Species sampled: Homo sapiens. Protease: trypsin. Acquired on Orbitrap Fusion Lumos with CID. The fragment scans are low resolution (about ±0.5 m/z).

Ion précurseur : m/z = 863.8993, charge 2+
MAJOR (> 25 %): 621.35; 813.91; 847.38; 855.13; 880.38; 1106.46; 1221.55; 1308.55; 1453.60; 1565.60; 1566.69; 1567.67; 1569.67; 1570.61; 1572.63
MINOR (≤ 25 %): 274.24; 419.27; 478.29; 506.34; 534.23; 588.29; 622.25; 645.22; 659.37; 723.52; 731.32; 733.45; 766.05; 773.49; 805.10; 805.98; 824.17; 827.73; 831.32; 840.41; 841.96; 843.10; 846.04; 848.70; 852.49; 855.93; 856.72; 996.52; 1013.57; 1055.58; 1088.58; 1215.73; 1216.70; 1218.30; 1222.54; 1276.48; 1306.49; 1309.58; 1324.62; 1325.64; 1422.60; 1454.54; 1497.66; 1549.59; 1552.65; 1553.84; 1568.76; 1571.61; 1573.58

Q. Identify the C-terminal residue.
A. R, arginine.

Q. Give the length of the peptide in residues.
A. 12 residues.

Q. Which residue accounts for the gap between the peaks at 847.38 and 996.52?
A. The two peaks differ by 149.14; this matches cysteine (C) with methylthio (MMTS) blocking, residue mass 149.00.

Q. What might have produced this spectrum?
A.
#1 [TMTpro]-NSPQC[Methylthio]PESMEVR (prob. 99%)

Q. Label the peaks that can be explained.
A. {"y2": 274.24, "b1": 419.27, "a2": 478.29, "b2": 506.34, "y4": 534.23, "y5": 621.35, "y5+i": 622.25, "b4": 731.32, "y6-NH3": 733.45, "y7": 847.38, "a5": 852.49, "prec-H2O(2+)": 855.13, "b5": 880.38, "y8": 996.52, "b7-H2O": 1088.58, "b7": 1106.46, "y10": 1221.55, "y10+i": 1222.54, "b9-H2O": 1306.49, "y11": 1308.55, "y11+i": 1309.58, "b9": 1324.62, "b9+i": 1325.64, "b10": 1453.60, "b10+i": 1454.54, "b11": 1552.65, "b11+i": 1553.84}

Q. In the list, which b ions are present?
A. b1, b2, b4, b5, b7, b9, b10 and b11.

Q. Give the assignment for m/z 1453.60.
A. The m/z 1453.60 peak is b10, meaning the first 10 residues (NSPQCPESME), charge 1+.

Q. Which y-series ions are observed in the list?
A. y2, y4, y5, y7, y8, y10 and y11.

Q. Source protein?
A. Lipopolysaccharide-responsive and beige-like anchor protein (LRBA, P50851), residues 828 to 839.